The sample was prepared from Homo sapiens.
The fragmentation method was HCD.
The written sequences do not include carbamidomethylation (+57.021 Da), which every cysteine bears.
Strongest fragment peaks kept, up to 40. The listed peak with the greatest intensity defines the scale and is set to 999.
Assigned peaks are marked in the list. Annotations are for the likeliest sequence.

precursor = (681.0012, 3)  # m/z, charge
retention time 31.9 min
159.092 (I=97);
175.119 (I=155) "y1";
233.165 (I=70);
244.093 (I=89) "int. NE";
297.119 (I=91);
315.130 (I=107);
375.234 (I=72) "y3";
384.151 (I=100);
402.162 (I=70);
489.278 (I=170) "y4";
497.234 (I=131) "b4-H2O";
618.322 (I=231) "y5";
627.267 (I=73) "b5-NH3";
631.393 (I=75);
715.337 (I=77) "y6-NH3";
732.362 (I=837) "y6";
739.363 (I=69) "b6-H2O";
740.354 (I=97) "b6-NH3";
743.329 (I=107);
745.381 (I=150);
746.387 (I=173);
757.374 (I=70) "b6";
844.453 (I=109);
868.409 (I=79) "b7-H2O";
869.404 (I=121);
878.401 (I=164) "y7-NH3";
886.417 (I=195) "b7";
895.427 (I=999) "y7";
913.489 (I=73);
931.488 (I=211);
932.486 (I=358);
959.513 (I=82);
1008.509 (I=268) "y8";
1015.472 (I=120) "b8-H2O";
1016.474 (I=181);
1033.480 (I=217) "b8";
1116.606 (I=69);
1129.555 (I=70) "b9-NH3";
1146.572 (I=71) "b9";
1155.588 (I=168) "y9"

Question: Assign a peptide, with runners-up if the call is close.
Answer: QKEEEIEFLYNENTVR
Match confidence: confident

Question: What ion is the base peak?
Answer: m/z 895.427 represents y7, namely the last 7 residues (YNENTVR), charge 1+.

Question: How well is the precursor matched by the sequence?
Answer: The theoretical value, m/z 681.0006, yields a relative error of +0.9 ppm.